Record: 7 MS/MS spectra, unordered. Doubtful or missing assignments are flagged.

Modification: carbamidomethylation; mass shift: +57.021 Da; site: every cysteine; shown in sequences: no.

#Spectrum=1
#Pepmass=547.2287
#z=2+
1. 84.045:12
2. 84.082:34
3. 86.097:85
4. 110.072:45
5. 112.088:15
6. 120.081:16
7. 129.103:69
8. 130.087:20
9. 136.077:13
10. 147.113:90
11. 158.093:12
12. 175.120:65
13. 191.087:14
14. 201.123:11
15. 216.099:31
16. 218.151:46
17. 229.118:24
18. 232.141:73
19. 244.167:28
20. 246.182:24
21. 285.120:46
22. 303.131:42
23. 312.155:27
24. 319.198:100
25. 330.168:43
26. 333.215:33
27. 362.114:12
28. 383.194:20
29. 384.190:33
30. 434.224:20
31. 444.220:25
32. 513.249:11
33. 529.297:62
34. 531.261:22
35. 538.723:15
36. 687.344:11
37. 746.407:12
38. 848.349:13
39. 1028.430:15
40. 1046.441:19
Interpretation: no reliable match

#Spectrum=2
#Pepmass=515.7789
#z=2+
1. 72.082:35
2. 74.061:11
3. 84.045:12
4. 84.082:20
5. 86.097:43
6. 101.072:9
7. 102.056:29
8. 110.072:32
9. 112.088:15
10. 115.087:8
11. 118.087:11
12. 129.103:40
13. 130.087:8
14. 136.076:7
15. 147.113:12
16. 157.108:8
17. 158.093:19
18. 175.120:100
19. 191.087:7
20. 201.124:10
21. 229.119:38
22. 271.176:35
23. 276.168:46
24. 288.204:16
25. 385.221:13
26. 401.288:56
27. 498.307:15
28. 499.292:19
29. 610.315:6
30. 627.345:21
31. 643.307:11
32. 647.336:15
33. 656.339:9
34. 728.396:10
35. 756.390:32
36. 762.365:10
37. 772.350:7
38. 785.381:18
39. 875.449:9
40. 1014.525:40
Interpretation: KAADLDAQAK (35%); else none of these (65%)
Fragment annotation: 147.113 [y1], 271.176 [b3], 499.292 [b5], 129.103 [y1-H2O], 130.087 [y1-NH3], 201.124 [y2-NH3], 627.345 [y6-H2O], 84.045 [immonium Q-NH3], 84.082 [immonium K-NH3], 86.097 [immonium L/I], 101.072 [immonium Q]

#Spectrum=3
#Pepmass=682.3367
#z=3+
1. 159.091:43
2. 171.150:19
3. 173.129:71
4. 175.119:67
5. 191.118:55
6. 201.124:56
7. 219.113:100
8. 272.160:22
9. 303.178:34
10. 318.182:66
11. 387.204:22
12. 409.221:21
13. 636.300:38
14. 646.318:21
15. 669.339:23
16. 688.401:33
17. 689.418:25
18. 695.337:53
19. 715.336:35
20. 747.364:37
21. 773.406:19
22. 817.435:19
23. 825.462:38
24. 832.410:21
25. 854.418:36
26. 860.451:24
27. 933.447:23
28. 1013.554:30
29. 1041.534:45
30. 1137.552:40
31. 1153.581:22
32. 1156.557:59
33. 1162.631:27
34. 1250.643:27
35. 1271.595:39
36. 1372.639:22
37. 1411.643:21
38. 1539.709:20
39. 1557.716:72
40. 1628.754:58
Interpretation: no confident match

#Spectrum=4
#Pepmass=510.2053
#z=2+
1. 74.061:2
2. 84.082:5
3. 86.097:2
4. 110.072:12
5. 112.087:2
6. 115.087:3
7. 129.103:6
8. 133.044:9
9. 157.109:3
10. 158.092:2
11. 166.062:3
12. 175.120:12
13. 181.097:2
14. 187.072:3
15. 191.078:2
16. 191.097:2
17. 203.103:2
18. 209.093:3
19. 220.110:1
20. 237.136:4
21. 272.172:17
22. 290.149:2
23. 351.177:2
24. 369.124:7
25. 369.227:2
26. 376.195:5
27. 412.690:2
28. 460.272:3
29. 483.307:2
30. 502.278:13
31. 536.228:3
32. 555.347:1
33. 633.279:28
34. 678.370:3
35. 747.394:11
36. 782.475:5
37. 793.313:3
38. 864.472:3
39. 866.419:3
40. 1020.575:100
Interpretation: EPCPCGSGR (95%)
Theoretical neutral mass: 1018.3960 Da
Mass error: -0.0 ppm
Fragment annotation: 175.120 [y1], 376.195 [y4], 536.228 [y5], 633.279 [y6], 793.313 [y7], 157.109 [y1-H2O], 158.092 [y1-NH3], 209.093 [b2-H2O], 369.124 [b3-H2O], 112.087 [immonium R-NH3], 133.044 [immonium C(cam)]

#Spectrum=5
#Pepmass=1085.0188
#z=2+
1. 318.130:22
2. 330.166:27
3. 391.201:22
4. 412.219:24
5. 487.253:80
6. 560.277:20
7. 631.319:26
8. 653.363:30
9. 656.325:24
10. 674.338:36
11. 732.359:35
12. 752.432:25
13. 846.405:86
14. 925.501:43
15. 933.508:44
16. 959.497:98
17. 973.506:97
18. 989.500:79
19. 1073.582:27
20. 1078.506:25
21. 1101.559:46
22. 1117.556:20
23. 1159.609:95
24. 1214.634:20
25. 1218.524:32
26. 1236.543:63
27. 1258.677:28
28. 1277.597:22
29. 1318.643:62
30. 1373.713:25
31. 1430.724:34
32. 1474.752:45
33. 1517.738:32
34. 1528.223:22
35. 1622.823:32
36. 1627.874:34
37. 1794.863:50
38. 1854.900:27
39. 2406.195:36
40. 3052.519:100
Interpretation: unknown

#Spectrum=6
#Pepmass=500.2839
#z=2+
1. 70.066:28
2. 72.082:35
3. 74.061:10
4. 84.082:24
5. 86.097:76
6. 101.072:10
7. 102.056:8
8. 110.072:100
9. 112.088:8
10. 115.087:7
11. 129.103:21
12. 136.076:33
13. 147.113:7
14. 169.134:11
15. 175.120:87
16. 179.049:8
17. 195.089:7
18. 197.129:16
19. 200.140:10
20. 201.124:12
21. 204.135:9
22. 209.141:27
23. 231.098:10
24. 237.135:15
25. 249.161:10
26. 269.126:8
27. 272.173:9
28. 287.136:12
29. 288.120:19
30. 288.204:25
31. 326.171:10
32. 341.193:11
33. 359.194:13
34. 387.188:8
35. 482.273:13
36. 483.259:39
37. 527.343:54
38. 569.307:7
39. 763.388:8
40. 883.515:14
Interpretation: unknown

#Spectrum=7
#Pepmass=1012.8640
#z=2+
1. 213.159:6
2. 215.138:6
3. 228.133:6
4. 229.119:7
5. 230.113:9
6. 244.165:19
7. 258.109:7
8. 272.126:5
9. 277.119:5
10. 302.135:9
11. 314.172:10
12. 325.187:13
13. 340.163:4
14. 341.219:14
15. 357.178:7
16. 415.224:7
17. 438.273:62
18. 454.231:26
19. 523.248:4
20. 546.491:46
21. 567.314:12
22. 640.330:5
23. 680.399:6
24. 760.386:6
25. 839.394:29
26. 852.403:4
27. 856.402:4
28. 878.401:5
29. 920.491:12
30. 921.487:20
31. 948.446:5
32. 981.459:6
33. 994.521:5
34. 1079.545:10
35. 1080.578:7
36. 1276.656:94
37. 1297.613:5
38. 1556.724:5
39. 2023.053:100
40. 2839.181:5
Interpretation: unknown

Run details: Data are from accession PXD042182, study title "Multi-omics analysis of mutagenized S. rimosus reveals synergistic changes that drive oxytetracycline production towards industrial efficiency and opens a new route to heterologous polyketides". Sampled organism(s): Streptomyces rimosus subsp. rimosus. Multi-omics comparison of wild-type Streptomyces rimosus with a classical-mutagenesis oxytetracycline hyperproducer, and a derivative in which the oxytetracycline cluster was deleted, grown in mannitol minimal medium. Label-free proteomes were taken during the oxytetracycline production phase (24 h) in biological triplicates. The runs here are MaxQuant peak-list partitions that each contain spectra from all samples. Cleavage enzyme: trypsin. The spectra were recorded on Q Exactive HF. Processing: isotope clusters collapsed and converted to charge 1; other peaks left as measured.